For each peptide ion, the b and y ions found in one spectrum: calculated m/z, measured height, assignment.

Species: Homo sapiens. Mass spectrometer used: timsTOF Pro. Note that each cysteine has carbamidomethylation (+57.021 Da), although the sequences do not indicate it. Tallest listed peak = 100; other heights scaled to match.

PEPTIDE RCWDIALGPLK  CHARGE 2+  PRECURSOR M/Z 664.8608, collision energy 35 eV
357.250 20 [y3+];
414.271 82 [y4+];
527.355 67 [y5+];
598.392 100 [y6+];
618.245 31 [b4+];
802.366 81 [b6+];
915.451 22 [b7+];
972.472 40 [b8+];
1012.583 51 [y9+]

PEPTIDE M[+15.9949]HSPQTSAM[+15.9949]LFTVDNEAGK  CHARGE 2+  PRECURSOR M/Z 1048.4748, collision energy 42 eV
275.171 100 [y3+];
285.102 88 [b2+];
372.134 51 [b3+];
518.257 69 [y5+];
597.245 79 [b5+];
633.284 49 [y6+];
732.352 47 [y7+];
785.325 18 [b7+];
833.400 13 [y8+];
980.468 57 [y9+];
1003.397 69 [b9+];
1116.481 14 [b10+];
1578.693 30 [b14+]

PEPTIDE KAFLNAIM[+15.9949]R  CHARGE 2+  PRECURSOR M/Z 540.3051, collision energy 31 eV
322.154 71 [y2+];
347.208 79 [b3+];
435.238 54 [y3+];
460.292 54 [b4+];
506.276 39 [y4+];
620.318 95 [y5+];
645.372 49 [b6+];
733.403 100 [y6+];
758.456 35 [b7+];
880.471 24 [y7+];
905.491 17 [b8+];
951.508 80 [y8+]

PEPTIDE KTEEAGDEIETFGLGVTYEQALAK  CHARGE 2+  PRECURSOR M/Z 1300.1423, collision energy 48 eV
331.234 54 [y3+];
731.321 100 [b7+];
1102.490 41 [b10+];
1249.679 73 [y12+];
1396.747 18 [y13+];
1407.627 18 [b13+]

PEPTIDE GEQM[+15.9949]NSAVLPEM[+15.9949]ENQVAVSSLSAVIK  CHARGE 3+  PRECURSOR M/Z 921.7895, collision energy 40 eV
260.197 16 [y2+];
315.130 37 [b3+];
430.302 53 [y4+];
517.334 30 [y5+];
601.361 46 [y12++];
630.419 21 [y6+];
663.240 34 [b6+];
717.451 16 [y7+];
734.277 38 [b7+];
804.483 100 [y8+];
833.346 32 [b8+];
903.551 48 [y9+];
909.469 51 [y17++];
946.430 38 [b9+];
966.011 41 [y18++];
974.588 26 [y10+];
1073.656 16 [y11+];
1591.836 7 [y15+]

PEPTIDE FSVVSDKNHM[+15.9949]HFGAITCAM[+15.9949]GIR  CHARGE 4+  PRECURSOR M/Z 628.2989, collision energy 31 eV
235.108 100 [b2+];
334.176 31 [b3+];
345.224 60 [y3+];
433.245 73 [b4+];
492.260 72 [y4+];
563.297 66 [y5+];
723.328 45 [y6+];
723.335 70 [b12++];
787.364 79 [b14++];
824.375 81 [y7+];
843.906 97 [b15++]

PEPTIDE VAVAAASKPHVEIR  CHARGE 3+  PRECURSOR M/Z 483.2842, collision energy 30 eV
270.181 4 [b3+];
288.203 10 [y2+];
327.190 10 [y5++];
341.218 4 [b4+];
375.716 8 [y6++];
412.255 4 [b5+];
417.246 8 [y3+];
439.764 5 [y7++];
483.280 5 [y8++];
483.293 6 [b6+];
516.303 2 [b11++];
516.314 7 [y4+];
518.799 15 [y9++];
554.317 11 [y10++];
580.825 4 [b12++];
589.836 13 [y11++];
639.370 5 [y12++];
653.373 13 [y5+];
674.888 4 [y13++];
698.420 4 [b8+];
750.426 100 [y6+];
878.521 4 [y7+];
932.531 2 [b10+];
965.553 3 [y8+];
1036.590 4 [y9+];
1107.627 3 [y10+];
1178.664 3 [y11+]

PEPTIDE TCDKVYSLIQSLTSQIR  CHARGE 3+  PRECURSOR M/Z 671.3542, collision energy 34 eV
262.086 34 [b2+];
503.294 26 [y4+];
604.276 72 [b5+];
604.341 100 [y5+];
604.803 77 [b10++];
717.425 61 [y6+];
767.339 20 [b6+];
804.457 51 [y7+];
932.516 8 [y8+];
967.455 40 [b8+];
1080.539 35 [b9+]

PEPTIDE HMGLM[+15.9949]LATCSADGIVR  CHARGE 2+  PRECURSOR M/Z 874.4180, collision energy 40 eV
269.107 76 [b2+];
326.128 11 [b3+];
387.271 25 [y3+];
439.212 59 [b4+];
444.293 100 [y4+];
586.248 41 [b5+];
699.332 77 [b6+];
717.389 62 [y7+];
770.369 25 [b7+];
877.420 55 [y8+];
1031.447 30 [b9+];
1049.504 40 [y10+];
1162.589 48 [y11+];
1309.624 11 [y12+];
1479.729 66 [y14+]

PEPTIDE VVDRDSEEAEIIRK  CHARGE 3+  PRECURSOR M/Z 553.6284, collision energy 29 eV
265.195 17 [y4++];
293.153 16 [b5++];
303.214 24 [y2+];
314.171 2 [b3+];
329.716 26 [y5++];
365.235 21 [y6++];
401.190 24 [b7++];
416.298 33 [y3+];
429.756 18 [y7++];
465.712 27 [b8++];
470.272 9 [b4+];
501.230 11 [b9++];
529.382 100 [y4+];
565.752 17 [b10++];
585.299 23 [b5+];
658.425 94 [y5+];
672.331 14 [b6+];
673.357 17 [y11++];
729.462 63 [y6+];
730.871 51 [y12++];
756.886 11 [b13++];
780.405 39 [y13++];
801.374 65 [b7+];
858.504 38 [y7+];
930.416 45 [b8+];
987.547 6 [y8+];
1001.453 12 [b9+];
1074.579 6 [y9+];
1130.496 8 [b10+];
1243.580 13 [b11+]

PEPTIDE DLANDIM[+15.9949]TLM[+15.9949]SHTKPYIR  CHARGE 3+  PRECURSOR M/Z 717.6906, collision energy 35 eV
229.118 59 [b2+];
300.155 49 [b3+];
414.198 44 [b4+];
501.280 50 [y8++];
529.225 52 [b5+];
548.319 94 [y4+];
574.798 100 [y9++];
631.340 48 [y10++];
642.309 57 [b6+];
676.414 40 [y5+];
681.864 53 [y11++];
738.329 18 [b13++];
755.381 58 [y12++];
777.462 29 [y6+];
802.376 22 [b14++];
811.923 64 [y13++];
869.437 42 [y14++];
914.521 24 [y7+];
926.458 56 [y15++];
932.434 20 [b16++];
961.977 73 [y16++];
1001.553 48 [y8+];
1018.519 23 [y17++];
1362.720 21 [y11+]

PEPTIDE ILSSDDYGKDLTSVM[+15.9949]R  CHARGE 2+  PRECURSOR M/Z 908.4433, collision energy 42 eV
314.207 83 [b3+];
322.154 100 [y2+];
401.239 55 [b4+];
508.255 94 [y4+];
516.266 85 [b5+];
609.302 66 [y5+];
631.293 57 [b6+];
722.387 28 [y6+];
794.357 26 [b7+];
837.413 57 [y7+];
851.378 65 [b8+];
965.508 59 [y8+];
1022.530 34 [y9+];
1094.500 29 [b10+];
1185.593 24 [y10+];
1207.584 12 [b11+];
1589.711 29 [y14+]